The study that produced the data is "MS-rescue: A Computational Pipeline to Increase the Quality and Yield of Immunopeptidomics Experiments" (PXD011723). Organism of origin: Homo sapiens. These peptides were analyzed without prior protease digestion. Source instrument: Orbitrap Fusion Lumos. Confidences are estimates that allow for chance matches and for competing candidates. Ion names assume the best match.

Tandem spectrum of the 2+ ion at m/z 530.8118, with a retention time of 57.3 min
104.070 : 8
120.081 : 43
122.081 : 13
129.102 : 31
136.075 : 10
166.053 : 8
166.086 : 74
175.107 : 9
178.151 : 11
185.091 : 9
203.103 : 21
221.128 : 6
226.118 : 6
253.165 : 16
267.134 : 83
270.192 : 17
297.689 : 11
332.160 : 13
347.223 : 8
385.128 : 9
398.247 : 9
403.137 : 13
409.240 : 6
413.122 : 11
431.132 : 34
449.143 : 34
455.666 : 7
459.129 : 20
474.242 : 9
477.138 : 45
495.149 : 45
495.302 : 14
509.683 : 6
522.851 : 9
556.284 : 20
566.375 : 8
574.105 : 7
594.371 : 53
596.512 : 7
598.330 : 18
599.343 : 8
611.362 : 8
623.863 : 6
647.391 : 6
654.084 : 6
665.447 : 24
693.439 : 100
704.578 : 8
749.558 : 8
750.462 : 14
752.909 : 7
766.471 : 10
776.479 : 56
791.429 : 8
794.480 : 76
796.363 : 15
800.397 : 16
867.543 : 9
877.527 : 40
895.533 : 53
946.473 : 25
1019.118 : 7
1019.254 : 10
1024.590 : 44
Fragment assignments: y1 (166.086), y2 (267.134), y7 (791.429), b2 (270.192), b4 (495.302), b5 (594.371), b5(2+) (297.689), b6 (693.439), b6(2+) (347.223), b7 (794.480), b8 (895.533), b2-17 (253.165), b7-18 (776.479), b8-18 (877.527), a5 (566.375), a6 (665.447), a8 (867.543), int. TT-28 (175.107), int. TT-18 (185.091), int. TT (203.103), int. PQ (226.118), imm F (120.081)
Suggested sequence: IRPQVVTTF
Confidence: 99%
Chemical formula: C49H81N13O13; Mass error: +1.3 ppm; Intensity explained: 55%; Bond coverage: 6 of 8; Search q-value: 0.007; Protein's organism: Homo sapiens; Observed mass: 1059.609 Da; Residues whose order the peaks leave open: I1-R2, P3-Q4